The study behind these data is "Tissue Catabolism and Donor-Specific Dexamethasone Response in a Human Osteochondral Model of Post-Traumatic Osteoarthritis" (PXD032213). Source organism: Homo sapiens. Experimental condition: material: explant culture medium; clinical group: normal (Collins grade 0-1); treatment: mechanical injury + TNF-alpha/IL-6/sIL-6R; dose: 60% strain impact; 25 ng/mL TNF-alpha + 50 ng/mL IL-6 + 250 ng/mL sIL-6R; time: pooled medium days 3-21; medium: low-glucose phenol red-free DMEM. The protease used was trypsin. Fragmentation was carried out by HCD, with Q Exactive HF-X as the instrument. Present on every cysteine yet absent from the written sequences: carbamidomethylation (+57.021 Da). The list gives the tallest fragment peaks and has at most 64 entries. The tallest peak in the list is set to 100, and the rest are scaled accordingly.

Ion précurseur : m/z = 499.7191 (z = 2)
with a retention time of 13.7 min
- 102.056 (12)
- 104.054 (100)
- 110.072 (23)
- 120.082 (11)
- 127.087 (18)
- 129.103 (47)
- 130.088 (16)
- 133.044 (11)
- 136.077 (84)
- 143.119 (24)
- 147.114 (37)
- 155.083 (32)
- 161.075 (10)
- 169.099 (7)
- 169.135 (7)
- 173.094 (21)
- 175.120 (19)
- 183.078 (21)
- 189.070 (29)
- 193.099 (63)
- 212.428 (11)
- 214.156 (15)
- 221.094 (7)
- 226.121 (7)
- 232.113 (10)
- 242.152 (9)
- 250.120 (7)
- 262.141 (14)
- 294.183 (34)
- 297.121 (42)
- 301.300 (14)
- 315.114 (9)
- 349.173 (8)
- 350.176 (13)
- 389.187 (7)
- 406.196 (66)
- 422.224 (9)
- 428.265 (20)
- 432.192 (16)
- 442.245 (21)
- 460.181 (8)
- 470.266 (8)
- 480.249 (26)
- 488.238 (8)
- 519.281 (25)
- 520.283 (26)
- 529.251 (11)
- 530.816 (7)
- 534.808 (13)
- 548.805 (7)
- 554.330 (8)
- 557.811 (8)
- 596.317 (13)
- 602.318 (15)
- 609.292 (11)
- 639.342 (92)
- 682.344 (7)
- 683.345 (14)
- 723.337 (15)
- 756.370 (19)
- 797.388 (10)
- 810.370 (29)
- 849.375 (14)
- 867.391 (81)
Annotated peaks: immonium E = 102.056, immonium M = 104.054, immonium F = 120.082, y1-H2O = 129.103, y1-NH3 = 130.088, y1 = 147.114, a2 = 161.075, b2 = 189.070, y4-NH3²⁺ = 232.113, y2 = 294.183, y3-NH3 = 406.196, y4 = 480.249, y5 = 609.292, y6 = 723.337, y7 = 810.370, y8-H2O = 849.375, y8 = 867.391
Suggested sequence: MGSNEGEFK
Confidence: 99%
Alternatives: none found
Calculated mass: 997.4175 Da
Precursor error: +6.2 ppm
Bonds covered: 7 of 8
Protein: Collagen alpha-1(III) chain (COL3A1, P02461)
Position in protein: 1393-1401
Species: Homo sapiens
Neutral mass: 997.424 Da
Termini: one end was not made by the enzyme
Order not shown by the fragments: G6-E7